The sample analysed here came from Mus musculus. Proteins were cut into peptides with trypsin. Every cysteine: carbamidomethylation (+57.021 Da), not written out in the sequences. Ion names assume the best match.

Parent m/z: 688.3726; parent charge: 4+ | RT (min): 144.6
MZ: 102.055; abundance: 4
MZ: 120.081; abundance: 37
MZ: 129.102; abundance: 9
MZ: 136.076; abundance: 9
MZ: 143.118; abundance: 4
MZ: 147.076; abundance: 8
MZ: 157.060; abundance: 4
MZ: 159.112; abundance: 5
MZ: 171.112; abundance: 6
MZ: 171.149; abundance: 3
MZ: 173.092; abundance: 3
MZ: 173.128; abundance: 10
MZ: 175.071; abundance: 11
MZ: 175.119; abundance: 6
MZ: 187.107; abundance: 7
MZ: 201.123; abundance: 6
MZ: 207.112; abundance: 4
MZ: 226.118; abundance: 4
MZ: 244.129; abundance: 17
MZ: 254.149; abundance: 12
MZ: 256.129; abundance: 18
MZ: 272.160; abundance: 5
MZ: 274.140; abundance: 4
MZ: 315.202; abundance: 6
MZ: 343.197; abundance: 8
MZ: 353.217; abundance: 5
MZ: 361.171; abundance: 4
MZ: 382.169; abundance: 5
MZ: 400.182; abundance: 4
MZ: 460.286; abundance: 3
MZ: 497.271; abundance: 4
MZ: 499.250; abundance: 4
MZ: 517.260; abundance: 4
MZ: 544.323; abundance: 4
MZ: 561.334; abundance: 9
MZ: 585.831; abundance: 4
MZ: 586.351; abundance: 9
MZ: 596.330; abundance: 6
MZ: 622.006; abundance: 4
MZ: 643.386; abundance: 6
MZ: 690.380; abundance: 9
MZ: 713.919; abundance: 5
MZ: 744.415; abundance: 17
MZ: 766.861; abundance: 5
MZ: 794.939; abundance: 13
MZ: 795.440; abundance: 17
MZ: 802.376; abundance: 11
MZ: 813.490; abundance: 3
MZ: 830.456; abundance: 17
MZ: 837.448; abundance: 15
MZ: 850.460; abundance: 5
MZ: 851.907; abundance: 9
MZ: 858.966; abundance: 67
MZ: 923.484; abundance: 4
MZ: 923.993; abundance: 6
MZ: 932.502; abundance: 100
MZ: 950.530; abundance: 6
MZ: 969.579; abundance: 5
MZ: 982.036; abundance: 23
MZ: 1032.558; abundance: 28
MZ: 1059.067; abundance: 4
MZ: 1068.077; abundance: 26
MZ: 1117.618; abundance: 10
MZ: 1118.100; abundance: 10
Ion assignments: y1 +R at 175.119, y5 at 596.330, y10++ at 585.831, y13++ +GFL at 744.415, y14++ +T at 794.939, y15++ +A at 830.456, y16++ +G at 858.966, y17++ +F at 932.502, y17+++ at 622.006, y18++ +V at 982.036, y19++ +T at 1032.558, y20++ +A at 1068.077, y21++ +V at 1117.618, b2 +SS at 175.071, b3 +V at 274.140, b4 +S at 361.171, b6 +GV at 517.260, y16-NH3++ at 850.460, y17-NH3++ at 923.993, y20-H2O++ at 1059.067, b2-H2O at 157.060, b3-H2O at 256.129, b5-H2O at 400.182, b6-H2O at 499.250, a2 at 147.076, internal VA-CO at 143.118, internal SV-CO at 159.112, internal VA at 171.112, internal AT at 173.092, internal TV-CO at 173.128, internal SV at 187.107, internal TV at 201.123, internal VSG-H2O at 226.118, internal VSG at 244.129, internal VAT-H2O at 254.149, internal VAT at 272.160, internal VSGV at 343.197, immonium F at 120.081, immonium Y at 136.076, y14++ 13C at 795.440
Best candidate: SSVSGVVATVFGATGFLGRYVVNHLGR, 99%
Modified residues: none | Molecular formula: C124H196N36O35 | Monoisotopic mass: 2749.4664 Da | Intensity explained: 78% | Bonds covered: 15 of 26 | Organism: Mus musculus | Measured neutral mass: 2749.461 Da
Likely interfering peptide: IKEDEDDKTVMDLAVVLFETATLR, 4+, precursor 688.61. Ions: y4 at 460.286, y5 at 561.334, y6 at 690.380, y7 at 837.448, y8 at 950.530